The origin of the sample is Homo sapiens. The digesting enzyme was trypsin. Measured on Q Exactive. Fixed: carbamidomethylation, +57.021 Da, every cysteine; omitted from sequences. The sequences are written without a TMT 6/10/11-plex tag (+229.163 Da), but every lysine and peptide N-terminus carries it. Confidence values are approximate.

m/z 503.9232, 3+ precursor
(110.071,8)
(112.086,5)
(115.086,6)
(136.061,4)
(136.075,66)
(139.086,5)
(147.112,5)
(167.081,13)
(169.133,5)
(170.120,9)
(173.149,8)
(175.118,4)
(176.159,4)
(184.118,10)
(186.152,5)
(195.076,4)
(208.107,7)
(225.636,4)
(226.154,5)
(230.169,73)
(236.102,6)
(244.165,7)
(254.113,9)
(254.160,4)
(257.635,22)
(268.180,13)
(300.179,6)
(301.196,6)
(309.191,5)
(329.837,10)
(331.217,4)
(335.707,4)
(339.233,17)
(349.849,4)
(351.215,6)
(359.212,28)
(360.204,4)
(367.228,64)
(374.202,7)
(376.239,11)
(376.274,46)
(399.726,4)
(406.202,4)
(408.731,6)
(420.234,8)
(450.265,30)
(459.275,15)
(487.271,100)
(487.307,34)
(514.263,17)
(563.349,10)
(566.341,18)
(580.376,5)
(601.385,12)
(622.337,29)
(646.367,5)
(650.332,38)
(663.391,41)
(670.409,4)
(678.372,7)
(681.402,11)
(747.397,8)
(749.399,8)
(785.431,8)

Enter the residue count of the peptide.
8 amino acid residues.

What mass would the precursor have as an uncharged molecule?
With 1.00728 as the proton mass, (m/z − 1.00728) × 3 = 1508.748 Da.

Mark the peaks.
376.27 -> y1 +K; 601.39 -> y3 +PQ; 301.20 -> y3^2; 367.23 -> b1 +H; 184.12 -> b1^2; 514.26 -> b2 +M[+15.9949]; 257.64 -> b2^2; 487.31 -> y2-17; 670.41 -> y4-98; 335.71 -> y4-98^2; 785.43 -> y5-98; 450.27 -> b2-64; 563.35 -> b3-64; 678.37 -> b4-64; 406.20 -> b5-98^2; 339.23 -> a1; 110.07 -> imm H; 230.17 -> cleaved tag

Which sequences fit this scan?
#1 HM[+15.9949]LDS[+79.9663]PQK | 0.99

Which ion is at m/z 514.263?
The ion at m/z 514.263 is b2, corresponding to the first 2 residues (HM), charge 1+.

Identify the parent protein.
SMC5-SMC6 complex localization factor protein 2 (SLF2, Q8IX21), residues 64 to 71.

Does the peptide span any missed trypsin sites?
There are none.